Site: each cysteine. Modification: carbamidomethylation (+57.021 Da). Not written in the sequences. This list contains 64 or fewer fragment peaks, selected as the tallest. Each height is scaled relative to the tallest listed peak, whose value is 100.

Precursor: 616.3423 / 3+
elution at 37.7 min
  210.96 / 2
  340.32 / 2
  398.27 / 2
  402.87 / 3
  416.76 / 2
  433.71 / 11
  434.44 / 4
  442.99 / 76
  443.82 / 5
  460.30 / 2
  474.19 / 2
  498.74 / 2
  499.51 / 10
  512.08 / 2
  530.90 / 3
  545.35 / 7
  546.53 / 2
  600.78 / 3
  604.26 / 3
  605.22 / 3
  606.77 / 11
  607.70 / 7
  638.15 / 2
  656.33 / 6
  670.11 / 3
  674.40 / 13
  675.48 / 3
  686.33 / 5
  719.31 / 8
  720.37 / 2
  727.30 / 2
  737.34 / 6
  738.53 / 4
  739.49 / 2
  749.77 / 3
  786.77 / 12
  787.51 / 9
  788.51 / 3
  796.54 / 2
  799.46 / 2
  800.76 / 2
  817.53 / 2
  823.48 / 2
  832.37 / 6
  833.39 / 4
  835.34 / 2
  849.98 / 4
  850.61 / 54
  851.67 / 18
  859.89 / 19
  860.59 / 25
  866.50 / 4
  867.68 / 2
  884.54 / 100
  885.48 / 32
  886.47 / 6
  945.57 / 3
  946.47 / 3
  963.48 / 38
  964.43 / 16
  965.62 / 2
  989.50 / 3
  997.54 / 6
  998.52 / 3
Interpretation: KFSISSSIIPLEFGGHK
Match confidence: 0.99
Competing matches: none
Elemental formula: C86H135N21O24
Intensity explained: 74%
Order not fixed by the main ion series: S3-I4, E12-K17
What each peak is:
433.71 y8-H2O²⁺
442.99 y8²⁺
499.51 y9²⁺
530.90 b10²⁺
656.33 y6-H2O
674.40 y6
675.48 y6 13C
686.33 y13²⁺
737.34 b7
786.77 y15²⁺
787.51 y7
788.51 y7 13C
850.61 b8
851.67 b8 13C
859.89 y16²⁺
884.54 y8
885.48 y8 13C
945.57 b9-H2O
963.48 b9
964.43 b9 13C
997.54 y9
998.52 y9 13C

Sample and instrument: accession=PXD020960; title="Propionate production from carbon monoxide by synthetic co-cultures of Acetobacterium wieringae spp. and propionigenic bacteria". Species listed for the study: Acetobacterium wieringae and Anaerotignum neopropionicum DSM 3847. The sample: strain: Acetobacterium wieringae strain JM + Anaerotignum neopropionicum DSM 3847; material: cell pellet; treatment: carbon monoxide with 20 mM acetate; medium: basal medium with 1 mM formate, 0.1 g/L yeast extract, 20 mM acetate, CO/N2/CO2 (50:30:20) headspace; time: day 4; extract: SDS lysate, in-gel trypsin digest; fraction: gel slice 1. The proteins had been digested by trypsin. For these measurements the instrument was LTQ Orbitrap and fragmentation was done by CID. Fragment tolerance: 0.5 m/z.